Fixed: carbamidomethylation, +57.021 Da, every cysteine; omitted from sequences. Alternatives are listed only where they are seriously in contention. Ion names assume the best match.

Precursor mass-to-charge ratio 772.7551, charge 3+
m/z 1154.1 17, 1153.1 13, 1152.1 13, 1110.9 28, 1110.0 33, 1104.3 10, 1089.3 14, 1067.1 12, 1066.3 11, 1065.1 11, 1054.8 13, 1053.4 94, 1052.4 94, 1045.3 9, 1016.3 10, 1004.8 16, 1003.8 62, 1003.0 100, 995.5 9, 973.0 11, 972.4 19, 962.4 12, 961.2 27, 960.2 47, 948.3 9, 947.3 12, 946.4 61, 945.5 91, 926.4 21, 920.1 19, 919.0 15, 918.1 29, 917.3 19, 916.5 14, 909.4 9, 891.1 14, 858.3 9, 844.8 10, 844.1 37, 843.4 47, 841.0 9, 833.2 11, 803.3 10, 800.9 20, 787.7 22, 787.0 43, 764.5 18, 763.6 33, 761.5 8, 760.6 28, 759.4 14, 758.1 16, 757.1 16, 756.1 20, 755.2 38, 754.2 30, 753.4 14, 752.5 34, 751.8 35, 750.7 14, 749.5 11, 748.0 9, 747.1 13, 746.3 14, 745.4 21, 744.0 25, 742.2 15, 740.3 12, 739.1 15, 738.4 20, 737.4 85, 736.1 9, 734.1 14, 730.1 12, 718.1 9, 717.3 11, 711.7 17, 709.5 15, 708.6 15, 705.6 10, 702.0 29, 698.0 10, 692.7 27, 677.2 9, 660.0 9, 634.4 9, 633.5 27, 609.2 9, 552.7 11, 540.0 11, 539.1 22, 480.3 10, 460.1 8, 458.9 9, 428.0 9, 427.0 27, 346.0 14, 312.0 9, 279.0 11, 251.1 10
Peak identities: {"960.2": "y8", "737.4": "y14++", "787.0": "y15++ +V", "917.3": "y17++ +FL", "945.5": "y18++ +G", "1003.0": "y19++ +D", "1052.4": "y20++ +V", "1110.0": "y21++ +D", "312.0": "b3 +PDV", "427.0": "b4 +D", "972.4": "b19++", "843.4": "b8 or y16++", "428.0": "b4 isotope", "961.2": "y8 isotope"}
Assignment: PDVDGFLVGGASLKPEFVDIIK
Confidence: 0.99
PTMs: none; Formula: C108H170N24O32; Calculated mass: 2315.2413 Da; Matched intensity: 30%; Bond coverage: 9 of 21; Observed mass: 2315.243 Da; Residues the ladder does not order: F6-L7, G9-K14, P15-D19, I20-K22

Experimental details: Protease for the digest: trypsin. The fragments were produced by CID. Fragments were measured at unit resolution, so match them within 0.5 m/z.